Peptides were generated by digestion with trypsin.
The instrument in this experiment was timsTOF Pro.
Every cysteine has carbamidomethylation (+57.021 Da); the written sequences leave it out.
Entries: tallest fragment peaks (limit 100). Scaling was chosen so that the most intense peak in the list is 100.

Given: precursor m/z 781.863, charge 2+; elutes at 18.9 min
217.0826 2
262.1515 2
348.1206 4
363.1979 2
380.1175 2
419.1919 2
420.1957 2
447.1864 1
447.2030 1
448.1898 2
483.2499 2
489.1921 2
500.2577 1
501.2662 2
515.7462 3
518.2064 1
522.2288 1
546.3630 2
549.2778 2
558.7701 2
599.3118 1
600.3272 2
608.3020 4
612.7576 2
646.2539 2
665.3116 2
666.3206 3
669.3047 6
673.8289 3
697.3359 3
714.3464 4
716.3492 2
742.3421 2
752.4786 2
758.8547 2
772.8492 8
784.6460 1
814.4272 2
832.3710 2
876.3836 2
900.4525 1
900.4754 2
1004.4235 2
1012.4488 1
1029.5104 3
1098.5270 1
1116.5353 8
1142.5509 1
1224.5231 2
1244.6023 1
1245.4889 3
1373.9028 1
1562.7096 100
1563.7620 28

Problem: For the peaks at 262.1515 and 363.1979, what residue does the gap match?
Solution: The difference is 101.0464, which corresponds to threonine (T), residue mass 101.0477.

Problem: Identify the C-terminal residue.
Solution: Arginine, i.e. R.

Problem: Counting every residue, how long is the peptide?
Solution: 14 residues in total.

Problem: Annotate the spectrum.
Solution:
262.15 y2+ +SR
363.20 y3+ +T
500.26 y4+ +H
714.35 y6+ +DV
900.45 y8+ +SV
1029.51 y9+ +E
1116.54 y10+ +S
558.77 y10++
608.30 y11++ +V
673.83 y12++ +M
217.08 b2+ +TD
348.12 b3+ +M
447.19 b4+ +V
697.34 y6-NH3+
1098.53 y10-H2O+
665.31 y12-NH3++
772.85 precursor-H2O++
1562.71 precursor+

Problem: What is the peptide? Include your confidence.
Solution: TDMVSESVDVHTSR - 0.99

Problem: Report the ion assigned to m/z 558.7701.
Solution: The ion y10++ gives the peak at m/z 558.7701; it corresponds to the last 10 residues (SESVDVHTSR), charge 2+.

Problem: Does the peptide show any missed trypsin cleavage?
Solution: None.